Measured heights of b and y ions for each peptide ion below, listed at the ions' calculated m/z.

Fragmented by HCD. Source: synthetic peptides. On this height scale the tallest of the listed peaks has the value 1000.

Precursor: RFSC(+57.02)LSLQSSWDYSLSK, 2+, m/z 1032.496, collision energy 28
147.113:252 (y1)
234.145:1000 (y2)
347.229:521 (y3)
434.261:521 (y4)
597.324:974 (y5)
664.324:298 (b5)
712.351:102 (y6)
751.356:103 (b6)
864.440:236 (b7)
898.430:135 (y7)
985.463:93 (y8)
992.498:529 (b8)
1072.495:138 (y9)
1166.562:113 (b10)
1313.637:83 (y11)
1467.669:311 (b12)

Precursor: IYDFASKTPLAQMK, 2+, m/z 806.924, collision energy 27
147.113:391 (y1)
277.155:313 (b2)
278.153:666 (y2)
392.182:897 (b3)
406.212:215 (y3)
477.249:280 (y4)
539.250:156 (b4)
610.287:275 (b5)
611.337:700 (y11++)
668.850:898 (y12++)
687.386:949 (y6)
750.382:952 (y13++)
788.433:980 (y7)
825.414:114 (b7)
916.528:450 (y8)
926.462:488 (b8)
1003.560:1000 (y9)
1074.598:805 (y10)
1221.666:283 (y11)
1335.694:213 (b12)
1336.693:555 (y12)

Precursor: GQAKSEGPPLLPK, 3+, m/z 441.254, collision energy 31
147.113:161 (y1)
186.087:206 (b2)
244.166:1000 (y2)
257.124:48 (b3)
284.197:48 (y5++)
332.723:154 (y6++)
357.250:193 (y3)
385.219:43 (b4)
470.334:57 (y4)
472.251:18 (b5)
533.319:18 (y10++)
567.386:733 (y5)
568.837:110 (y11++)
601.294:16 (b6)
658.315:384 (b7)
664.439:125 (y6)
721.461:88 (y7)
850.503:38 (y8)
937.535:183 (y9)

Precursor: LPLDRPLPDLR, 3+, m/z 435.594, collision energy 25
175.119:12 (y1)
211.144:56 (b2)
250.645:19 (y4++)
288.203:536 (y2)
298.182:3 (b5++)
346.708:45 (b6++)
355.713:2 (y6++)
403.250:16 (b7++)
433.764:35 (y7++)
439.255:2 (b4)
491.277:120 (y8++)
500.283:53 (y4)
509.290:40 (b9++)
547.819:487 (y9++)
595.356:8 (b5)
596.346:1000 (y10++)
692.409:21 (b6)
710.420:17 (y6)
805.493:7 (b7)
1017.573:3 (b9)

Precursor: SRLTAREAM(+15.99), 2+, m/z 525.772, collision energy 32
166.053:1000 (y1)
237.090:38 (y2)
244.140:51 (b2)
343.209:60 (b6++)
407.730:72 (b7++)
443.249:130 (b8++)
458.272:34 (b4)
593.271:40 (y5)
685.410:37 (b6)
694.319:78 (y6)
807.403:131 (y7)

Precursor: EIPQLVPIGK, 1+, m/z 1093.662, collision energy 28
204.134:77 (y2)
414.271:1000 (y4)
468.245:43 (b4)
513.340:93 (y5)
581.329:212 (b5)
680.398:341 (b6)
851.535:372 (y8)

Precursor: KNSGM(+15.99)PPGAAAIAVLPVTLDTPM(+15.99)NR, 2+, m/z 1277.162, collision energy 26
175.119:66 (y1)
533.250:157 (y4)
534.234:588 (b5)
631.287:124 (b6)
634.298:1000 (y5)
749.325:78 (y6)
856.398:143 (b9)
927.435:145 (b10)
963.456:159 (y8)
998.472:70 (b11)
1010.548:876 (y20++)
1011.040:449 (b21++)
1111.556:269 (b12)
1112.577:92 (y22++)
1159.578:746 (y10)
1182.594:93 (b13)
1272.662:230 (y11)
1281.662:116 (b14)
1371.730:84 (y12)
1394.746:224 (b15)
1442.767:129 (y13)

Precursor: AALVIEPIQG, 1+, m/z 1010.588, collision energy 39
143.081:89 (b2)
204.098:328 (y2)
256.166:1000 (b3)
317.182:61 (y3)
355.234:302 (b4)
414.235:105 (y4)
468.318:16 (b5)
543.277:5 (y5)
597.361:3 (b6)

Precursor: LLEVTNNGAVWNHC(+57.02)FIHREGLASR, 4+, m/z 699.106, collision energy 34
175.119:355 (y1)
227.175:797 (b2)
356.218:396 (b3)
503.294:174 (y5)
519.794:141 (y9++)
593.328:115 (y10++)
594.958:123 (y14+++)
627.981:94 (y15+++)
632.336:96 (y6)
670.667:152 (y17+++)
673.343:284 (y11++)
708.682:127 (y18+++)
721.362:76 (b18+++)
741.873:443 (y12++)
746.696:168 (y19+++)
780.379:268 (y20+++)
798.894:543 (y13++)
856.416:87 (y22+++)
891.934:1000 (y14++)
941.468:571 (y15++)
976.987:244 (y16++)
1005.497:589 (y17++)
1062.519:377 (y18++)
1119.540:226 (y19++)
1170.064:169 (y20++)